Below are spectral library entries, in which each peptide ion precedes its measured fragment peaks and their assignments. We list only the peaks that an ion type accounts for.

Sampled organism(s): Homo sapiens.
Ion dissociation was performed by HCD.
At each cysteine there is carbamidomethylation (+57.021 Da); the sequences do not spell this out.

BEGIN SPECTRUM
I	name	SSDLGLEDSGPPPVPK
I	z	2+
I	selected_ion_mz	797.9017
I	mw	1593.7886
MZ | Int. | annotation
---: | ---: | ---:
147.113 | 26 | y1+
157.061 | 25 | b2-H2O+
244.166 | 100 | y2+
272.088 | 50 | b3-H2O+
290.098 | 87 | b3+
391.232 | 20 | int(PPPV)
460.203 | 32 | b5+
634.397 | 41 | y6+
691.406 | 21 | y7+
778.447 | 38 | y8+
893.469 | 44 | y9+
1022.516 | 70 | y10+
1135.590 | 18 | y11+
1136.595 | 21 | y11+ iso1
1192.614 | 67 | y12+
END SPECTRUM
Confidence: 99%